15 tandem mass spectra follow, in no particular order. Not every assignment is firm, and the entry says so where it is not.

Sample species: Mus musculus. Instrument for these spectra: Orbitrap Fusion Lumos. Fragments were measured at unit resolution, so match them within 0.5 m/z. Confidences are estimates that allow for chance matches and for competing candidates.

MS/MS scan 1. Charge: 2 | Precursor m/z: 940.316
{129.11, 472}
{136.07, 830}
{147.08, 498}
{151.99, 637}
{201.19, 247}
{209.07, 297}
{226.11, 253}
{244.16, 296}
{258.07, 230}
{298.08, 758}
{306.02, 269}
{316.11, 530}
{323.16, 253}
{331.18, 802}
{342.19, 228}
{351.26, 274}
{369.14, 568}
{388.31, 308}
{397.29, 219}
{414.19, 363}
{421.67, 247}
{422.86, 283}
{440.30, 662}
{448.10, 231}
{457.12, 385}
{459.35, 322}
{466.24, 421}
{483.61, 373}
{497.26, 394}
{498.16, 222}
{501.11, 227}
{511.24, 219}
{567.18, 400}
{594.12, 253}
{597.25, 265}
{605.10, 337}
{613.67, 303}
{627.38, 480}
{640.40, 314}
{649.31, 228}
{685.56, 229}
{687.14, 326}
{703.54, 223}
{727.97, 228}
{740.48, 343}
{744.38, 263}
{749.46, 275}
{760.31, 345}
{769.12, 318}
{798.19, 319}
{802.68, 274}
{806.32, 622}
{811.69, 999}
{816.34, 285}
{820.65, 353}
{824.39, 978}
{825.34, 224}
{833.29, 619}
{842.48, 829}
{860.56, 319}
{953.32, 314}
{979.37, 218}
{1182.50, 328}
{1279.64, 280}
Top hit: EGEAAGGDHETEST[+79.9663]S[+79.9663]DK
Probability correct: 20%
Lower-ranked matches: EGEAAGGDHET[+79.9663]ESTS[+79.9663]DK, 20%; EGEAAGGDHET[+79.9663]ES[+79.9663]TSDK, 15%; EGEAAGGDHETES[+79.9663]TS[+79.9663]DK, 15%
Identified fragments (first sequence): 129.11 (y1-H2O), 147.08 (y1), 244.16 (y2-H2O), 298.08 (b3-H2O), 316.11 (b3), 331.18 (y3-H3PO4), 369.14 (b4-H2O), 497.26 (b6-H2O), 597.25 (y9++), 687.14 (b8), 806.32 (b9-H2O), 824.39 (b9), 825.34 (b9 M+1), 953.32 (b10)

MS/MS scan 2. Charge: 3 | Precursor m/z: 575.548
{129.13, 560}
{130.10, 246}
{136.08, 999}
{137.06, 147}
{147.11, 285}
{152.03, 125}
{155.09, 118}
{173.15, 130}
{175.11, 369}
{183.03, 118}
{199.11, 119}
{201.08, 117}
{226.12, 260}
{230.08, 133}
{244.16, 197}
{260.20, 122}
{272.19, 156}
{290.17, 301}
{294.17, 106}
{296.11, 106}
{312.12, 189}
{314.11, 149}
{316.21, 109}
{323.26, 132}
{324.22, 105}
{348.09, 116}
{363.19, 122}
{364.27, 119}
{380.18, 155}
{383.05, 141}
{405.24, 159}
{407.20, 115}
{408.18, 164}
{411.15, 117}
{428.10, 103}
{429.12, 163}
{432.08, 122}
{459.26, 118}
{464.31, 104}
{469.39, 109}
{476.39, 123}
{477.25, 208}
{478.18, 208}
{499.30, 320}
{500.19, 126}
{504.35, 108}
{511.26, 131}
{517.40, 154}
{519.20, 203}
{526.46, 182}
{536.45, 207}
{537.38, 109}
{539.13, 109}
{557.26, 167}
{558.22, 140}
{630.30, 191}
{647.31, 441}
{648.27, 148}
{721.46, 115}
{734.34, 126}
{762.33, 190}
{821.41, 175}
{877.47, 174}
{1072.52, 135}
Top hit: QNS[+79.9663]LEYM[+15.9949]DQNDDR selected as M+1
Probability correct: 95%
Lower-ranked matches: none in contention
Identified fragments: 136.08 (immonium Y), 175.11 (y1), 226.12 (b2-NH3), 260.20 (y4++), 272.19 (y2-H2O), 290.17 (y2), 312.12 (b3-H3PO4), 405.24 (y3), 408.18 (b6++), 519.20 (y4), 539.13 (b8++), 630.30 (y5-NH3), 647.31 (y5), 648.27 (y5 M+1), 762.33 (y6), 1072.52 (y8)

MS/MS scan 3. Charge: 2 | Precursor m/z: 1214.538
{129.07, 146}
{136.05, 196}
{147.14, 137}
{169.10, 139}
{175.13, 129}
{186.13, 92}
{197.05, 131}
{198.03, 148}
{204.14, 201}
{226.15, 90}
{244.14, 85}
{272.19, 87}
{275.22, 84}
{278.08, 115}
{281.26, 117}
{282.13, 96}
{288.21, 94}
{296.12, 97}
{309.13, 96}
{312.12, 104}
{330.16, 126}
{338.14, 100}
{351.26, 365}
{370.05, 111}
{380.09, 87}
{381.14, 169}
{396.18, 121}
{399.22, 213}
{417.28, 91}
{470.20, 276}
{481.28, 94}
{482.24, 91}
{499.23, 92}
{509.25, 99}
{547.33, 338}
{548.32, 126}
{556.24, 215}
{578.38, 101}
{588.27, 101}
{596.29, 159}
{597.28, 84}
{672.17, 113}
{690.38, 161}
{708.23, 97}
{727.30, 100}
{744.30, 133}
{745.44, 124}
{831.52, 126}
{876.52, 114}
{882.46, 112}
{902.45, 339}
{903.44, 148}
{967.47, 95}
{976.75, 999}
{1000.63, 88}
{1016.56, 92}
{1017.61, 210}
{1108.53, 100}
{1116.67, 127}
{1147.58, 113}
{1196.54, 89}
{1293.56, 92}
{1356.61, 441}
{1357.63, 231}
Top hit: S[+79.9663]KTPPSNLS[+79.9663]PIEDASPTEELR
Probability correct: 40%
Lower-ranked matches: S[+79.9663]KT[+79.9663]PPSNLSPIEDASPTEELR, 30%; S[+79.9663]KTPPS[+79.9663]NLSPIEDASPTEELR, 20%
Identified fragments (first sequence): 175.13 (y1), 198.03 (b2-H3PO4), 278.08 (b2-H2O), 288.21 (y2), 296.12 (b2), 380.09 (b3-NH3), 396.18 (b4-H3PO4), 399.22 (y3-H2O), 417.28 (y3), 744.30 (y6), 831.52 (y7), 902.45 (y8), 903.44 (y8 M+1), 1016.56 (y18++), 1017.61 (y9), 1356.61 (y12), 1357.63 (y12 M+1)

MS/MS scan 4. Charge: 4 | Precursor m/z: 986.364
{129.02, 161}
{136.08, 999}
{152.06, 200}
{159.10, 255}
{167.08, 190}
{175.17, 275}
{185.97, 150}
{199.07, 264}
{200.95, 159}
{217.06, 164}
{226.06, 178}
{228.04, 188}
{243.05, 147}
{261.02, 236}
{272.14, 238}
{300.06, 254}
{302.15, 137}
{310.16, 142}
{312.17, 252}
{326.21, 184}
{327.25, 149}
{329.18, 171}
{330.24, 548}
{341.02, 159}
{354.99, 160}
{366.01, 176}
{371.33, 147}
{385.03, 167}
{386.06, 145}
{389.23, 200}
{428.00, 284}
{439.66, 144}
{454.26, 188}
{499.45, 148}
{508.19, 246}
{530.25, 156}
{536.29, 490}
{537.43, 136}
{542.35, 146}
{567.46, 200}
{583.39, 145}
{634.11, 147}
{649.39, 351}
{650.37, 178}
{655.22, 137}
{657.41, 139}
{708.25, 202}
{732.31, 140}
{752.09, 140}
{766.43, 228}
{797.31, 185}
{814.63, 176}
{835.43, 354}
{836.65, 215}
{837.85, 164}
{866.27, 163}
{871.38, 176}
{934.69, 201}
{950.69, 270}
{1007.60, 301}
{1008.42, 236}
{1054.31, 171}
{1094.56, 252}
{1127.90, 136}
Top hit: no reliable match

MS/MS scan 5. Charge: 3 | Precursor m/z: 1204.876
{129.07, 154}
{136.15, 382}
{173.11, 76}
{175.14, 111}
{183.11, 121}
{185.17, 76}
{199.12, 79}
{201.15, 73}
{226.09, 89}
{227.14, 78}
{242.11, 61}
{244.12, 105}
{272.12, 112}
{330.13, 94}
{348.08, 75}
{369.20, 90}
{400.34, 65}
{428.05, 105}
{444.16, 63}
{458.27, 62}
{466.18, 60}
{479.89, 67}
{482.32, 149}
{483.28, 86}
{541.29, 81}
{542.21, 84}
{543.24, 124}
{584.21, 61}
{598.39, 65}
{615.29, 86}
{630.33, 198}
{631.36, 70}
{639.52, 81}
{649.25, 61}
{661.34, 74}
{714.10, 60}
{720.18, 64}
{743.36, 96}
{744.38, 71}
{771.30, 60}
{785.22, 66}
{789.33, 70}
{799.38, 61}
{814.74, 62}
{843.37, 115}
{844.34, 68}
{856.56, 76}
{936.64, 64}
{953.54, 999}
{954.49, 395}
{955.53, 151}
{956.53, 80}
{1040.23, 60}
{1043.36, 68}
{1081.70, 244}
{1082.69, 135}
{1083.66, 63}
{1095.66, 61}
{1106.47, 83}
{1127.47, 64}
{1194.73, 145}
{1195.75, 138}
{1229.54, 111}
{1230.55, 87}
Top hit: no confident match

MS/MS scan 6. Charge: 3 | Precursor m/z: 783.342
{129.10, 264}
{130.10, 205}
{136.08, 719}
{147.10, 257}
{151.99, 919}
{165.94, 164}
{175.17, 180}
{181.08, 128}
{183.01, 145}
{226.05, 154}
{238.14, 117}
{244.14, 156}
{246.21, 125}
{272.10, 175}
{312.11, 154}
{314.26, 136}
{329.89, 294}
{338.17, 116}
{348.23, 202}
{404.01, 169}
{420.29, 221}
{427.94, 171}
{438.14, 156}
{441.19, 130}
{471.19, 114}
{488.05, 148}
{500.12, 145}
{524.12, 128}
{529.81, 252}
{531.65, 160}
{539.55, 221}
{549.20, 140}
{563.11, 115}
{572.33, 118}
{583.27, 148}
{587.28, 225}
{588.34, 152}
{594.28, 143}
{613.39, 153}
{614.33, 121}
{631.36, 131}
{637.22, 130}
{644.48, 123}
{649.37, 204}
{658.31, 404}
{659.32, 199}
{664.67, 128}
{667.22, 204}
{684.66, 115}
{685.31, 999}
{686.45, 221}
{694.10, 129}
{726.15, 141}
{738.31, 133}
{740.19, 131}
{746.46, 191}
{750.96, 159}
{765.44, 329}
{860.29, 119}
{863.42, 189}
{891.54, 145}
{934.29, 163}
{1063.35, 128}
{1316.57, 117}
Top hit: RETTVASDS[+79.9663]EEEAGKEESSVK
Probability correct: 95%
Lower-ranked matches: none in contention
Identified fragments: 129.10 (a1 or y1-H2O), 147.10 (y1), 246.21 (y2), 329.89 (b6++), 420.29 (y4), 471.19 (b4-NH3), 529.81 (b10-H3PO4++), 549.20 (y5), 587.28 (b5), 594.28 (b11-H3PO4++), 658.31 (b6), 659.32 (b6 M+1), 750.96 (prec-H3PO4+++), 860.29 (b8), 863.42 (y8), 891.54 (b16-H2O++), 1316.57 (b12-H3PO4)

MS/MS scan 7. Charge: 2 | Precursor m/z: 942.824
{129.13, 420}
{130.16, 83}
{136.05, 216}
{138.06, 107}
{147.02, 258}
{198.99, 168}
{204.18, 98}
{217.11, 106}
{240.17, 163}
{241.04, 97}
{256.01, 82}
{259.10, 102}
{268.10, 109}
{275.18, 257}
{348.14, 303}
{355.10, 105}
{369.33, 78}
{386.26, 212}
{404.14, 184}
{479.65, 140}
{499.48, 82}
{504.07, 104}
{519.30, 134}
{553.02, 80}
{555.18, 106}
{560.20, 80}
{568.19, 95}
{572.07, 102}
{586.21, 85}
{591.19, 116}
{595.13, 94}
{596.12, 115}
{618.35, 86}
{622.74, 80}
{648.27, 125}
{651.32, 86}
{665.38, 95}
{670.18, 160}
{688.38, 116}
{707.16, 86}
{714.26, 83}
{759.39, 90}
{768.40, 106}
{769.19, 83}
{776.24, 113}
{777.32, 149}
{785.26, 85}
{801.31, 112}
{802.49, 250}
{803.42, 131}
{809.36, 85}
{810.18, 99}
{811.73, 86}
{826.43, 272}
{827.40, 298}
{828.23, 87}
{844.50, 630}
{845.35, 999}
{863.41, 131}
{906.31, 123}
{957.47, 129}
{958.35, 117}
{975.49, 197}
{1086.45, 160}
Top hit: GGGSES[+79.9663]EQS[+79.9663]EEEDEKK
Probability correct: 70%
Lower-ranked matches: GGGS[+79.9663]ESEQS[+79.9663]EEEDEKK, 25%
Identified fragments (first sequence): 129.13 (y1-H2O), 147.02 (y1), 259.10 (b4), 275.18 (y2), 386.26 (y3-H2O), 404.14 (y3), 519.30 (y4), 555.18 (b6), 586.21 (b7-H3PO4), 648.27 (y5), 714.26 (b8-H3PO4), 759.39 (y6-H2O), 777.32 (y6), 906.31 (y7), 975.49 (y8-H3PO4)

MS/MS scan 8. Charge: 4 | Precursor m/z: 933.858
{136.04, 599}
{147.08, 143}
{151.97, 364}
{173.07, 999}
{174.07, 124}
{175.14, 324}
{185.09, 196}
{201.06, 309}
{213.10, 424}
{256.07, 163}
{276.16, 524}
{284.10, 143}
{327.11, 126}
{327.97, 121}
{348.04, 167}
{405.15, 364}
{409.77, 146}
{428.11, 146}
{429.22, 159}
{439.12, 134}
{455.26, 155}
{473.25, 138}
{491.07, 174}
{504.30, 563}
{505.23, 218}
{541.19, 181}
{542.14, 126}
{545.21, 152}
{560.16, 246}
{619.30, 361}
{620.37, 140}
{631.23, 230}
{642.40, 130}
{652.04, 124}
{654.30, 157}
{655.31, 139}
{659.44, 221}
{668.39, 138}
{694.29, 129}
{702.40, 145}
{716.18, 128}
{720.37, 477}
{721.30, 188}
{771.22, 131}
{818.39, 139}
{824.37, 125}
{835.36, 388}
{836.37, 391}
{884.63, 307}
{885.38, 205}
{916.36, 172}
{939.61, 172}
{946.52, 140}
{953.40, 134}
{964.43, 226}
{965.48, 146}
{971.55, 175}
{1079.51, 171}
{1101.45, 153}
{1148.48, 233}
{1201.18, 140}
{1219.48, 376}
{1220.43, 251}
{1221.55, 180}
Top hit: not identified

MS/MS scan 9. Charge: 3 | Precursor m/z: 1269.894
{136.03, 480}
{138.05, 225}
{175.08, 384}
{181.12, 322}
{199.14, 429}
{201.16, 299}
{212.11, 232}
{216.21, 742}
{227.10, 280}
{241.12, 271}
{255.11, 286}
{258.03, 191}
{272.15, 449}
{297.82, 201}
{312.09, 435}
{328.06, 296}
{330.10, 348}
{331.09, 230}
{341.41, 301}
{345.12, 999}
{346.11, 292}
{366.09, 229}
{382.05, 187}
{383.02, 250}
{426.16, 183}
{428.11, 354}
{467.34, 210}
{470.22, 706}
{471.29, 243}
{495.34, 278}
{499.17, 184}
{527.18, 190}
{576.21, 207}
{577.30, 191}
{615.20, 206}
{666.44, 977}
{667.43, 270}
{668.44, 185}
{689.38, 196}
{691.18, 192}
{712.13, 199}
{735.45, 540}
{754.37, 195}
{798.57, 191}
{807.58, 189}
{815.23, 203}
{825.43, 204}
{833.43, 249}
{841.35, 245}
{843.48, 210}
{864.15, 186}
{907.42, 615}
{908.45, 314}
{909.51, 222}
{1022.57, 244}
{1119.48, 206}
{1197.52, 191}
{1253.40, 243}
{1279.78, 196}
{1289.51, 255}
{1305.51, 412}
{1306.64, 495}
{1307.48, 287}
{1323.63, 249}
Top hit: no peptide assigned

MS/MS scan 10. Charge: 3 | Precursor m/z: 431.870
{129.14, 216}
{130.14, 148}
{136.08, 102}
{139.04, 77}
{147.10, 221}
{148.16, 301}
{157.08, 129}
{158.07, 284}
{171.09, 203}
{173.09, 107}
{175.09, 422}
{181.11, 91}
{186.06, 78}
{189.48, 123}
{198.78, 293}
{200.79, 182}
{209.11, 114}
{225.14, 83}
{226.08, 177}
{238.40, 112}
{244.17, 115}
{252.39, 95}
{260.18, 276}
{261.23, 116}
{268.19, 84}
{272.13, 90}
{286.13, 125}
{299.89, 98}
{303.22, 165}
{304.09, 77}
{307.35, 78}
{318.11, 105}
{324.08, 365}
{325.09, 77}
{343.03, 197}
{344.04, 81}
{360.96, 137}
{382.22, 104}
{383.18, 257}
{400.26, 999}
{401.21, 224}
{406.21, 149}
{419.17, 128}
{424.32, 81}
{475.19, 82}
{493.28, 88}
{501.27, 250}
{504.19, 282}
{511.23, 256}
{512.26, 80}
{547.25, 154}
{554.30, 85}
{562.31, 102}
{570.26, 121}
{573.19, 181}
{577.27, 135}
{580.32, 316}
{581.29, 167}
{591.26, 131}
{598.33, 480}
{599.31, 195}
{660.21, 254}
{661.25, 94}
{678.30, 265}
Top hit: RS[+79.9663]PTSSPTPQR
Probability correct: 75%
Lower-ranked matches: RSPT[+79.9663]SSPTPQR, 10%; RSPTSS[+79.9663]PTPQR, 10%
Identified fragments (first sequence): 129.14 (a1), 157.08 (y1-H2O), 158.07 (y1-NH3), 175.09 (y1), 226.08 (b2-H3PO4), 286.13 (y2-NH3), 299.89 (y5++ or b6-H3PO4++), 303.22 (y2), 324.08 (b2), 382.22 (y3-H2O), 383.18 (y3-NH3), 400.26 (y3), 401.21 (y3 M+1), 501.27 (y4), 504.19 (b4-H2O), 511.23 (b5-H3PO4 or b10-H3PO4++), 591.26 (b5-H2O), 598.33 (y5), 599.31 (y5 M+1), 678.30 (b6-H2O)

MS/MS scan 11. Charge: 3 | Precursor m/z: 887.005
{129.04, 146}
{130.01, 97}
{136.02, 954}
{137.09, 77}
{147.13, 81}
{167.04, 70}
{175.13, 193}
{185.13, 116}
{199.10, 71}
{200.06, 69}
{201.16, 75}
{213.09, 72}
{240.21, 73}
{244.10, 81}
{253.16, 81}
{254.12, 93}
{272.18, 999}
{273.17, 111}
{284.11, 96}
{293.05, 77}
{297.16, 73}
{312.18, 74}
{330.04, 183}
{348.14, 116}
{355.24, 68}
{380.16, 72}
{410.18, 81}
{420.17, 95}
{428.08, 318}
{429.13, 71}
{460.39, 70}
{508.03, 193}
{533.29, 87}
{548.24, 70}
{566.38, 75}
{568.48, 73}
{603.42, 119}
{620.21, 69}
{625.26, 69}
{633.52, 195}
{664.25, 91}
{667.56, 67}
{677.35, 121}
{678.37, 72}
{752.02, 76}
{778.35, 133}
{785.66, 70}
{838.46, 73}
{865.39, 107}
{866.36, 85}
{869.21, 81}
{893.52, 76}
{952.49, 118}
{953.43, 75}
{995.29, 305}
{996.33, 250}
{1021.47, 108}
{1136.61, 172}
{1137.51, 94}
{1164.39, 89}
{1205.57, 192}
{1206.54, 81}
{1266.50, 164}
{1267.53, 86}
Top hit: SNST[+79.9663]ET[+79.9663]LS[+79.9663]PAKS[+79.9663]PSSSTGSIASSR
Probability correct: 25%
Lower-ranked matches: S[+79.9663]NSTET[+79.9663]LS[+79.9663]PAKS[+79.9663]PSSSTGSIASSR, 25%; S[+79.9663]NST[+79.9663]ETLS[+79.9663]PAKS[+79.9663]PSSSTGSIASSR, 15%; S[+79.9663]NS[+79.9663]TETLS[+79.9663]PAKS[+79.9663]PSSSTGSIASSR, 15%
Identified fragments (first sequence): 175.13 (y1), 185.13 (b2-NH3), 244.10 (y2-H2O), 272.18 (b3-NH3), 420.17 (y4), 533.29 (y5), 603.42 (y13-H3PO4++), 620.21 (y6), 667.56 (y14-H3PO4++), 677.35 (y7), 778.35 (y8), 865.39 (y9), 952.49 (y10), 953.43 (y10 M+1), 1021.47 (y11-H2O), 1136.61 (y12), 1137.51 (y12 M+1), 1205.57 (y13-H3PO4), 1206.54 (y13-H3PO4 M+1)

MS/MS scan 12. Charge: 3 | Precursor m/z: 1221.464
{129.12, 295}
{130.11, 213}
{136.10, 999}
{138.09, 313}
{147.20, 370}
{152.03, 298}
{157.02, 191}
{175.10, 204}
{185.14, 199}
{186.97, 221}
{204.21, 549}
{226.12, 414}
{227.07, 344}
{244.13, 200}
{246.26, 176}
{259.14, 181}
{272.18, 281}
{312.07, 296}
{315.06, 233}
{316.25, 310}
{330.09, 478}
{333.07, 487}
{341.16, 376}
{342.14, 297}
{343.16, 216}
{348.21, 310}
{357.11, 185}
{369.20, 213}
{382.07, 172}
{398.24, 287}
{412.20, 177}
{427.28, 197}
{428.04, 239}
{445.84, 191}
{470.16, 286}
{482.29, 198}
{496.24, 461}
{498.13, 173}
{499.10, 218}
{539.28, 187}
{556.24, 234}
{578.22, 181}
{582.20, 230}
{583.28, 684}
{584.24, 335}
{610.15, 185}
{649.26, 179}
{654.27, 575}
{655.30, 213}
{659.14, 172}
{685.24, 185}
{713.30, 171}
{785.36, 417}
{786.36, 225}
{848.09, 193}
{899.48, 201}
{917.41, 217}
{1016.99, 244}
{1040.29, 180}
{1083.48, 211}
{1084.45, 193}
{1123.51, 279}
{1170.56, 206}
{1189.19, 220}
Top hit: unassigned

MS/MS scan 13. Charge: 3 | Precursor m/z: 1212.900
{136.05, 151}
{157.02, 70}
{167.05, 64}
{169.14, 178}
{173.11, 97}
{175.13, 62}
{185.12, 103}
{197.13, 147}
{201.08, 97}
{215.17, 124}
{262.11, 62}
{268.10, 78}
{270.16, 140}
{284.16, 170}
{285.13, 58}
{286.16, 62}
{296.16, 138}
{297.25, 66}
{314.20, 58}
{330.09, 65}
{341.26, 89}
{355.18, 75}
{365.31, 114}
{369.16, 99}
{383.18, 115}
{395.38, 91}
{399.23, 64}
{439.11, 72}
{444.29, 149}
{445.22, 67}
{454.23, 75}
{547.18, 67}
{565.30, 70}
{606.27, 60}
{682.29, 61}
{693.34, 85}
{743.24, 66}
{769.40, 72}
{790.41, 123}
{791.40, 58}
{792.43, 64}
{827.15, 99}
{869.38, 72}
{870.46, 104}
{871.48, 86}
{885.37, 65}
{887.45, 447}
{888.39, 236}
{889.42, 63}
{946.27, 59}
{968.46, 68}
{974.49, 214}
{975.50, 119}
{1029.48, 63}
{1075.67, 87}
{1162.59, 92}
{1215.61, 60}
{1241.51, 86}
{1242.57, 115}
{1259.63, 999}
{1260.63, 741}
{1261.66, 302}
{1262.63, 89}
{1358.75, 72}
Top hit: none found

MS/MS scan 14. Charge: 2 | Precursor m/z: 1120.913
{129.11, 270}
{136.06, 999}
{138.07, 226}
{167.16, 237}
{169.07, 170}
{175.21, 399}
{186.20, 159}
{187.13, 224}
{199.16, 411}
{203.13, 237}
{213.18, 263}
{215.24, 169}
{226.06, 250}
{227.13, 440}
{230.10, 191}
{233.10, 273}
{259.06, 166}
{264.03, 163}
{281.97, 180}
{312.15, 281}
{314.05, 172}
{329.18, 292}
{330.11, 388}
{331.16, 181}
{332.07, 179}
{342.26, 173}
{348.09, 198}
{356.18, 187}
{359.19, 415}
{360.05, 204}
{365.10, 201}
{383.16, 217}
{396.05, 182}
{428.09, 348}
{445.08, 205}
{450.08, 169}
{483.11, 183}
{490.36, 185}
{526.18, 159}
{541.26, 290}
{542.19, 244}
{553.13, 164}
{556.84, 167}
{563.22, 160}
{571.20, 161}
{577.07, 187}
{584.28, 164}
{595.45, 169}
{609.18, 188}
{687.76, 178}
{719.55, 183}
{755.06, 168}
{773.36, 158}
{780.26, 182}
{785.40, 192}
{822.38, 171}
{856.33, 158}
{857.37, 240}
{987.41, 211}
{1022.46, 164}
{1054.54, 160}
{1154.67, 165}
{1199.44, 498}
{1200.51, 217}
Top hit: unassigned

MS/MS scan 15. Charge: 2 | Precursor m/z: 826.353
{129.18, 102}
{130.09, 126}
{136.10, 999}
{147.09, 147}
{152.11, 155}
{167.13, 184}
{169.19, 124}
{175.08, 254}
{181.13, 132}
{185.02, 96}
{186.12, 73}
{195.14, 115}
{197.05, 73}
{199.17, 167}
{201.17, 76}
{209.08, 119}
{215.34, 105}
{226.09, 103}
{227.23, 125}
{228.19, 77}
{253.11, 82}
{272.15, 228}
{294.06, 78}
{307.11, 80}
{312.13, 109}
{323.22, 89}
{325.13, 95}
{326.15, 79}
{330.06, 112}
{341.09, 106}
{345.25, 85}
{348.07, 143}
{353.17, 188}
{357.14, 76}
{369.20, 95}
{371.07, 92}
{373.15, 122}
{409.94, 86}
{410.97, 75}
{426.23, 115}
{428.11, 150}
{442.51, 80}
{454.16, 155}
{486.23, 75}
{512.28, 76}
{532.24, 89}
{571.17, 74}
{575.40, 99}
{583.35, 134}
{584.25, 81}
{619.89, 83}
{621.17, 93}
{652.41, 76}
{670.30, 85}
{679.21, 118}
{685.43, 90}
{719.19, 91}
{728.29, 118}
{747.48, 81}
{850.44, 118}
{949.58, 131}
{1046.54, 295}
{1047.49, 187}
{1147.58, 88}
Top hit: no reliable match